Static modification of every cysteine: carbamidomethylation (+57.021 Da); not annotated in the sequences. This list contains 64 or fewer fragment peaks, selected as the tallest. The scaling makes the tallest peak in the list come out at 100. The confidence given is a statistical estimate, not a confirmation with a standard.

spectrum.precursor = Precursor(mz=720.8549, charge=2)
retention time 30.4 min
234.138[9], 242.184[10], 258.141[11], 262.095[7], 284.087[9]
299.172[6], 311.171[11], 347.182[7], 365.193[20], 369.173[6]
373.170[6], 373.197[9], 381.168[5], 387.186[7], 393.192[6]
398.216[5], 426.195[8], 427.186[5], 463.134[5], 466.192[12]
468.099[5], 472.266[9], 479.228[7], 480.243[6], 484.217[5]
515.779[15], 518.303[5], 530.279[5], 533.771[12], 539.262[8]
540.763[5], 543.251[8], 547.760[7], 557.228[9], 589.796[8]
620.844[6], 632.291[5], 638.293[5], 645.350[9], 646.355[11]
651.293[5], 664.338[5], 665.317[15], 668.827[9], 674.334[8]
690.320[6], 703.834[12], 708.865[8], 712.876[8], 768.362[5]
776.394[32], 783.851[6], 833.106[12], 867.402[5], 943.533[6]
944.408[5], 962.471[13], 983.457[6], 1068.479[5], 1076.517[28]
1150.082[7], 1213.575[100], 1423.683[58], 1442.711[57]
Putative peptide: NLHNWMAGGIAEK
Match probability: 0.99
Next best: none in contention
Molecular formula: C63H97N19O18S
Calculated monoisotopic mass: 1439.6980 Da
Precursor mass error: -1.9 ppm
Matched intensity: 35%
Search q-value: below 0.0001
Source protein: Methyltransferase (CCNA_02339, A0A0H3C9K3)
Residues: 171-183
Taxon: Caulobacter vibrioides
Stretches of unproven order: N1-L2, G8-I10, A11-K13
Labelled peaks: 258.141 y2-H2O | 299.172 int AGGI | 347.182 b3-H2O | 365.193 b3 | 479.228 b4 | 547.760 b10++ | 645.350 y7 | 665.317 b5 | 776.394 y8 | 867.402 b7 | 962.471 y9 | 1076.517 y10 | 1213.575 y11

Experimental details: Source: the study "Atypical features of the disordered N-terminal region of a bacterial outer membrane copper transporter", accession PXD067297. Origin (species): Caulobacter vibrioides NA1000. Cleavage enzyme: trypsin. Instrument used: timsTOF Pro.